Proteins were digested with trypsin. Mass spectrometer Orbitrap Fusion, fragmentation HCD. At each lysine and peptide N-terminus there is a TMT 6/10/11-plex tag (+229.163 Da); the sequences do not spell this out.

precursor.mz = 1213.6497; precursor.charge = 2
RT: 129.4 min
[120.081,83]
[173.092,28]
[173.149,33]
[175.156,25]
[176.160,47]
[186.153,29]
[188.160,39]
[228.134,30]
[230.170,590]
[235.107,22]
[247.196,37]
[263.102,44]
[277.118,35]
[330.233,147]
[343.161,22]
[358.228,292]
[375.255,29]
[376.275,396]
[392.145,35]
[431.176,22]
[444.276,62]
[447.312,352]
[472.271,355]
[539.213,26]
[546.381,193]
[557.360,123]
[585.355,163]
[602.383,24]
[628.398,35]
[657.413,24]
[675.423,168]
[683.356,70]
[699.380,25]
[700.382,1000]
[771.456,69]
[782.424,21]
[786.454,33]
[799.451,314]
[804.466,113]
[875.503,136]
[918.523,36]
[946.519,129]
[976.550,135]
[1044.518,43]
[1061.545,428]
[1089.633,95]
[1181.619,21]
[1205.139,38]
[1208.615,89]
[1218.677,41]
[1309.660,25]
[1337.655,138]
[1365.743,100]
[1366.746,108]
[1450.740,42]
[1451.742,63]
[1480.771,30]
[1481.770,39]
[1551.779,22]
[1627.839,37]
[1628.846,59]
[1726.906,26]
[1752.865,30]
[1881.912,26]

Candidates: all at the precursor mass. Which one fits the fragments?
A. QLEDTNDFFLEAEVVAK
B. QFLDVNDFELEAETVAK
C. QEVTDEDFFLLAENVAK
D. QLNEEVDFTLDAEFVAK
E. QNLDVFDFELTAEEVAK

The answer is E. How many b and y ions does each candidate match? 4 for A, 14 for B, 4 for C, 5 for D and 24 for E.

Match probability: 0.99
Marked peaks: 120.081 is Imm-F, 173.092 is int. TA, 228.134 is int. NL, 230.170 is whole tag, 235.107 is int. FD-CO, 263.102 is int. FD, 277.118 is int. FE, 330.233 is a1, 343.161 is int. NLD, 358.228 is b1, 376.275 is y1, 392.145 is int. DFE, 431.176 is int. TAEE, 444.276 is a2, 447.312 is y2, 472.271 is b2, 539.213 is int. FDFE, 546.381 is y3, 557.360 is a3, 585.355 is b3, 657.413 is y4-H2O, 675.423 is y4, 683.356 is b4-NH3, 700.382 is b4, 771.456 is a5, 782.424 is b5-NH3, 786.454 is y5-H2O, 799.451 is b5, 804.466 is y5, 875.503 is y6, 918.523 is a6, 946.519 is b6, 976.550 is y7, 1044.518 is b7-NH3, 1061.545 is b7, 1089.633 is y8, 1205.139 is prec-NH3++, 1208.615 is b8, 1218.677 is y9, 1309.660 is a9, 1337.655 is b9, 1365.743 is y10, 1366.746 is y10 isotope, 1450.740 is b10, 1451.742 is b10 isotope, 1480.771 is y11, 1481.770 is y11 isotope, 1551.779 is b11, 1627.839 is y12, 1628.846 is y12 isotope, 1726.906 is y13